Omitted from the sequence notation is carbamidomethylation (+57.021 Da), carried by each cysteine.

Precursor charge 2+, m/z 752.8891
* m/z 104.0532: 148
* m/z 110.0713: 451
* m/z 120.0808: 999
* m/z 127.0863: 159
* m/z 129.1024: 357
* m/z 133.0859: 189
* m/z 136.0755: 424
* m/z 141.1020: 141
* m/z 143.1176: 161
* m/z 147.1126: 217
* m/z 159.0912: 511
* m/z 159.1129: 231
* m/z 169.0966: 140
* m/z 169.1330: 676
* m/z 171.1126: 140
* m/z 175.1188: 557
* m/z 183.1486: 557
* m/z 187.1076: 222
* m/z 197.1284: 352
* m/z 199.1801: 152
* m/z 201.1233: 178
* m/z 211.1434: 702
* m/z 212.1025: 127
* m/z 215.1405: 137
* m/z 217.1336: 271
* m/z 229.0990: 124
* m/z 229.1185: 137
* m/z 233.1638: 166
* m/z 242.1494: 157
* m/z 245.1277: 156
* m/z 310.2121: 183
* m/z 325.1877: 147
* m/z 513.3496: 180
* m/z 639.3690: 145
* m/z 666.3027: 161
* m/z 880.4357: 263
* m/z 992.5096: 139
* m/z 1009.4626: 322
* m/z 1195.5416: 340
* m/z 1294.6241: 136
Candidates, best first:
1) LPVWETIVCTMR: 0.99
PTMs: only the fixed ones
Calculated mass: 1503.7578 Da
Share of listed intensity explained: 32%
From protein: AH receptor-interacting protein (AIP, O00170)
Residues: 70-81
Order not fixed by the main ion series: L1-P2, W4-E5, T6-I7, V8-M11
Ion assignments: 175.1188 (y1), 666.3027 (y5), 880.4357 (y7), 1195.5416 (y9), 1294.6241 (y10), 211.1434 (b2), 310.2121 (b3), 183.1486 (a2), 104.0532 (immonium M), 159.0912 (immonium W)

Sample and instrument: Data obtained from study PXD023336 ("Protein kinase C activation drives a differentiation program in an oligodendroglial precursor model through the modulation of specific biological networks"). The biological material was derived from Homo sapiens. Recorded for this sample: strain: MO3.13 oligodendroglial cell line; material: cells; treatment: untreated control; medium: DMEM high glucose with 10% FBS. Enzymatic digestion was performed using trypsin. Which instrument and fragmentation? Q Exactive and HCD.